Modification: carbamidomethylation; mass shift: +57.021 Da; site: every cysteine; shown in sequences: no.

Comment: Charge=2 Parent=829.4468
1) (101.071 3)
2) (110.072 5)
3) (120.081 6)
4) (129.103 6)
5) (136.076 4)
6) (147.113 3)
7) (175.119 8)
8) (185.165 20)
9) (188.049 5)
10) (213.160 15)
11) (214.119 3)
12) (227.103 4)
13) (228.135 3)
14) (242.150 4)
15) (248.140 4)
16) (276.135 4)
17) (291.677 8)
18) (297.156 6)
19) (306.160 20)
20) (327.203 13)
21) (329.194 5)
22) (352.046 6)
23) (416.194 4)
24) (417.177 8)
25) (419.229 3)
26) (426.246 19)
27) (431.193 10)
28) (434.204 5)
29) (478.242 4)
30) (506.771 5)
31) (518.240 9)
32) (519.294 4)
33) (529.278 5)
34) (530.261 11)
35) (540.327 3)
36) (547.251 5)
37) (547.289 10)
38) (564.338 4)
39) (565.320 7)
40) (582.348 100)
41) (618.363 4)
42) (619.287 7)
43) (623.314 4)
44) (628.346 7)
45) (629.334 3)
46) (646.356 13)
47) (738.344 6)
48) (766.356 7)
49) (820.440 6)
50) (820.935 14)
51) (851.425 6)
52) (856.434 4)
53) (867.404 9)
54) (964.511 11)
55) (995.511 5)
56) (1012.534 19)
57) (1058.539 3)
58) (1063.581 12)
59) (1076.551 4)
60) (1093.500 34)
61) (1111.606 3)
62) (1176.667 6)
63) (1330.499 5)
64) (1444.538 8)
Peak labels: 101.071 -> a1+ | 120.081 -> Imm-F | 175.119 -> y1+ | 185.165 -> int(LV-CO) | 213.160 -> int(LV) | 248.140 -> a2+ | 276.135 -> b2+ | 329.194 -> y3+ | 416.194 -> b4-H2O+ | 417.177 -> b4-NH3+ | 419.229 -> int(FSAL) | 431.193 -> int(PAFD) | 434.204 -> b4+ | 506.771 -> y9++ | 519.294 -> a5+ | 529.278 -> b5-H2O+ | 530.261 -> b5-NH3+ | 547.289 -> b5+ | 565.320 -> y5-NH3+ | 582.348 -> y5+ | 618.363 -> a6+ | 628.346 -> b6-H2O+ | 629.334 -> b6-NH3+ | 646.356 -> b6+ | 820.440 -> prec-H2O++ | 820.935 -> prec-NH3++ | 995.511 -> y9-NH3+ | 1012.534 -> y9+ | 1058.539 -> b10-H2O+ | 1076.551 -> b10+ | 1111.606 -> y10+
Assignment: QFSALVPAFDPRPGR 98%
Elemental formula: C76H116N22O20
Mass error: +3.3 ppm
Matched intensity: 56%
Protein's organism: Homo sapiens
Measured neutral mass: 1656.879 Da
Residues whose order the peaks leave open: Q1-F2, S3-A4, P7-D10, P11-R12, P13-G14

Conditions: Derived from Homo sapiens. Sample details: material: bladder tissue; method: LC-MS/MS, Q Exactive HF. Cleavage enzyme: trypsin. The experiment used HCD for fragmentation.